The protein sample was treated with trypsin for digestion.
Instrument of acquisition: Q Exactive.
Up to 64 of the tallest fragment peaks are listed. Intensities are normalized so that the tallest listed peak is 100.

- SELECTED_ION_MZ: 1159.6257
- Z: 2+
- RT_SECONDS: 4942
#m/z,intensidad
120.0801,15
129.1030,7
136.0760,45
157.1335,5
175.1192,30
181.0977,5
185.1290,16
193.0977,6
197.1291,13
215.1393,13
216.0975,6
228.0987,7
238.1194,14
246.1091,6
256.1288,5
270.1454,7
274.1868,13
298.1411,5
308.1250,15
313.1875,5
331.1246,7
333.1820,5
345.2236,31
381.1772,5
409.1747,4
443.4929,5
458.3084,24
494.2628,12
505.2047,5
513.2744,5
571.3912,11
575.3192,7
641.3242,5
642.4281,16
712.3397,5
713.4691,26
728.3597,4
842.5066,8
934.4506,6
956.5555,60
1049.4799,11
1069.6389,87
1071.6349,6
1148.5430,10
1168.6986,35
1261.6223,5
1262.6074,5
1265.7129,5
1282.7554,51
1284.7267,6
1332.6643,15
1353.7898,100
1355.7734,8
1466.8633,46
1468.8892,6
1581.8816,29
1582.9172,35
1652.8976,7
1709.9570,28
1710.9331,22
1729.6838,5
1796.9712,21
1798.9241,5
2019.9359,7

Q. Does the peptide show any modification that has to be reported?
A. The answer is no.

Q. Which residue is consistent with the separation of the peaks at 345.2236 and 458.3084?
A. The gap comes to 113.0848. The residue that fits is leucine or isoleucine (L/I), residue mass 113.0841.

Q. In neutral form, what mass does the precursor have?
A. 2317.237 Da, i.e. (m/z − 1.00728) × 2.

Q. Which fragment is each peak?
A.
136.0760: imm. Y
175.1192: y1
197.1291: b2-H2O
215.1393: b2
216.0975: internal-SGA
228.0987: internal-TSG-H2O
246.1091: internal-TSG
274.1868: y2
308.1250: internal-SGY
331.1246: internal-SGAD
345.2236: y3
409.1747: internal-TSGY
458.3084: y4
571.3912: y5
642.4281: y6
713.4691: y7
842.5066: y8
956.5555: y9
1069.6389: y10
1168.6986: y11
1265.7129: y12-NH3
1282.7554: y12
1353.7898: y13
1466.8633: y14
1581.8816: y15
1709.9570: y17
1796.9712: y18

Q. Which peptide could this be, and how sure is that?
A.
1. ITSGYSGADLANVINEAALLAVR - near certain
Probable second peptide in the scan: IAFDSIEIDAKEYLIGPTAVALVDTEEANTAAK (3+, m/z 1160.27): b2 185.1290, y9 934.4506, y10 1049.4799, y11 1148.5430, y12 1261.6223, b12 1332.6643